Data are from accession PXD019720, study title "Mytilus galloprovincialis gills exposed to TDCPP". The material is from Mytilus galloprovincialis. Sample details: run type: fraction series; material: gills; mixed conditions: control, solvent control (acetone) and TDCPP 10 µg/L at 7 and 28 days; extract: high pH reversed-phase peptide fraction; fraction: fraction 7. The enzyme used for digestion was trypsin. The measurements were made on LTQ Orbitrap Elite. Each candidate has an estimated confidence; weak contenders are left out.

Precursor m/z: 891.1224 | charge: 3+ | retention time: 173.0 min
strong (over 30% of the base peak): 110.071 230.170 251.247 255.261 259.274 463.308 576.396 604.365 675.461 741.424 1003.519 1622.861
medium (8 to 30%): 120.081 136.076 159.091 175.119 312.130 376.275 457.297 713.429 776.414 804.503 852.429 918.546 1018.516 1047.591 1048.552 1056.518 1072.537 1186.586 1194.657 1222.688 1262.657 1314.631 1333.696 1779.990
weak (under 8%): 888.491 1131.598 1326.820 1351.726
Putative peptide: (+229.16)-INFHFDS(-18.01)NQYFENEVISK(+229.16), high
Mods: a TMT 6/10/11-plex tag on the N-terminus, dehydration on S7 and a TMT 6/10/11-plex tag on K18 | Formula: C118[13C]8H181N27[15N]2O35 | Calculated mass: 2670.3484 Da | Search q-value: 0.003 | Protein's organism: Mytilus galloprovincialis | Neutral mass: 2670.345 Da | Order not shown by the fragments: I1-N2
Peak identities:
H immonium 110.071
F immonium 120.081
Y immonium 136.076
whole tag 230.170
int. S(-18.01)NQ 312.130
y1 376.275
b2 457.297
y2 463.308
y3 576.396
b3 604.365
y4 675.461
a4 713.429
b4 741.424
y5 804.503
b5 888.491
y6 918.546
b6 1003.519
y7 1047.591
b7 1072.537
b8 1186.586
y8 1194.657
b9 1314.631